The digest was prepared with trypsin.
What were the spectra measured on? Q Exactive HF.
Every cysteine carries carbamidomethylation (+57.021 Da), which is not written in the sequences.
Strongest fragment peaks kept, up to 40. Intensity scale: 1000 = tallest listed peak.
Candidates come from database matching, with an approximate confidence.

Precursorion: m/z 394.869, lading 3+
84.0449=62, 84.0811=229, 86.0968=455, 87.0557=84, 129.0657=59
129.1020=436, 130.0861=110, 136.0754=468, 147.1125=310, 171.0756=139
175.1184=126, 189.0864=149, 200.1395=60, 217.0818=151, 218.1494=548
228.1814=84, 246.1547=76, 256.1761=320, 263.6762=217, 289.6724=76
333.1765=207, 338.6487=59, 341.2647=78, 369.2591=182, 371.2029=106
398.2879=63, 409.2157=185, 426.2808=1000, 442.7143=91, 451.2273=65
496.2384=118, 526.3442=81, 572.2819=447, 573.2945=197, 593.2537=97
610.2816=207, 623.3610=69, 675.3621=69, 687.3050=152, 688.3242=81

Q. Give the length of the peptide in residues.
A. Peptide length = 10 residues.

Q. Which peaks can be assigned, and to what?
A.
147.1125 y1 +K
218.1494 y2 +A
333.1765 y3 +D
496.2384 y4 +Y
610.2816 y5 +N
256.1761 b2 +RV
369.2591 b3 +L
426.2808 b4 +G
129.1020 y1-H2O
130.0861 y1-NH3
200.1395 y2-H2O
593.2537 y5-NH3
623.3610 b6-CH4SO
228.1814 a2
341.2647 a3
398.2879 a4
84.0811 immonium K-NH3
86.0968 immonium L/I
87.0557 immonium N
136.0754 immonium Y

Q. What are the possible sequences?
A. RVLGM(ox)NYDAK
Estimated confidence: near certain, 99%
Not ruled out: n/a